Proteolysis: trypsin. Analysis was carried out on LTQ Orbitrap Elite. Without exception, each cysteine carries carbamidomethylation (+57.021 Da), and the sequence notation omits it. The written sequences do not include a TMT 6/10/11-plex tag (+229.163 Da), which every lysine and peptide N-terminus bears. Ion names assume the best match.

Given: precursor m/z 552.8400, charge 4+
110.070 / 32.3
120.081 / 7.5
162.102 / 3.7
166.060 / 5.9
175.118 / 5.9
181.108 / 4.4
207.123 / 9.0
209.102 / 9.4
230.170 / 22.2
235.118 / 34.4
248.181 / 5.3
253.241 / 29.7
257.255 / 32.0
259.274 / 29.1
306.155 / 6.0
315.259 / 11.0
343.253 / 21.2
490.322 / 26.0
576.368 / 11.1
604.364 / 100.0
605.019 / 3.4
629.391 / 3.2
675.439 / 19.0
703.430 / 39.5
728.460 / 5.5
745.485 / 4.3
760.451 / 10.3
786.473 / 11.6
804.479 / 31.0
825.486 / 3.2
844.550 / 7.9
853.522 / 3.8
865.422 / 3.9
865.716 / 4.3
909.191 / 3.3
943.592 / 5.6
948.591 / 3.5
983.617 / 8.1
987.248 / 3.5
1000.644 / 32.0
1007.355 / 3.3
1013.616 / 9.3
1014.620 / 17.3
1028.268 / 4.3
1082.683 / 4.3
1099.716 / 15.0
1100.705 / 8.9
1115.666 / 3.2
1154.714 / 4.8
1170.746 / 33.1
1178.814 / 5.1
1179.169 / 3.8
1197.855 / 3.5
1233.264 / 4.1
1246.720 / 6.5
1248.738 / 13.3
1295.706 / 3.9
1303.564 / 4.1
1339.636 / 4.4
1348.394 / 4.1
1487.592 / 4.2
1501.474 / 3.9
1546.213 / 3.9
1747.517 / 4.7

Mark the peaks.
175.118  y1
745.485  y4
844.550  y5
1000.644  y7
1099.716  y8
1170.746  y9
343.253  b1
490.322  b2
604.364  b3
703.430  b4
804.479  b5
629.391  y3-NH3
728.460  y4-NH3
983.617  y7-NH3
1082.683  y8-NH3
786.473  b5-H2O
315.259  a1
576.368  a3
675.439  a4
181.108  int HA-CO
207.123  int PH-CO
209.102  int HA
235.118  int PH
306.155  int PHA
110.070  immonium H
120.081  immonium F
230.170  cleaved tag

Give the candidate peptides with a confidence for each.
IFNVTPHAVGVVVNKR
Chance of being right: 99%

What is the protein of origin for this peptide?
Large ribosomal subunit protein eL21 (MGAL_10B025907, A0A8B6DM16), residues 64 to 79.

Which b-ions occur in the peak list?
b1, b2, b3, b4 and b5.

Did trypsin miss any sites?
Missed cleavages: 1; C-terminal to K15.